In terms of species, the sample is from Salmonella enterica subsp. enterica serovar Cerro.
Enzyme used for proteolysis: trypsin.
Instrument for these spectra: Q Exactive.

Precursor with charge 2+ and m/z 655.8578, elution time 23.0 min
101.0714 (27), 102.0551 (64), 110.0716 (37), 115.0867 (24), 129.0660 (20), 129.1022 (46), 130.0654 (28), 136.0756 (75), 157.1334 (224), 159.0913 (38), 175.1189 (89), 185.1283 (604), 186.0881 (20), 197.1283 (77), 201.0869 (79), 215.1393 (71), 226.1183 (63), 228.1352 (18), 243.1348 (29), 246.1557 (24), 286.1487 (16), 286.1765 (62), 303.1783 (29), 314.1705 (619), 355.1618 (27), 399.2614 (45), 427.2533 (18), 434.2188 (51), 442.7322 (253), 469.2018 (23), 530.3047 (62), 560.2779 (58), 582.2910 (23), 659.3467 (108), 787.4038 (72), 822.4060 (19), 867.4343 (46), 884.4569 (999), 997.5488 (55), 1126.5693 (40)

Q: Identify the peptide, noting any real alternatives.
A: LAEIPQENIQR - almost certain

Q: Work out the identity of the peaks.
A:
imm Q: 101.0714
imm E: 102.0551
a2: 157.1334
y1: 175.1189
b2: 185.1283
int. AE: 201.0869
int. EI-CO: 215.1393
int. PQ: 226.1183
int. NI: 228.1352
int. EI: 243.1348
y2-NH3: 286.1487
a3: 286.1765
y2: 303.1783
b3: 314.1705
int. PQE: 355.1618
a4: 399.2614
b4: 427.2533
y7-NH3^2+: 434.2188
y7^2+: 442.7322
int. PQEN: 469.2018
y4: 530.3047
int. PQENI: 582.2910
y5: 659.3467
y6: 787.4038
y7-NH3: 867.4343
y7: 884.4569
y8: 997.5488

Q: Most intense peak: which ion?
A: m/z 884.4569 is y7: the last 7 residues (PQENIQR), charge 1+.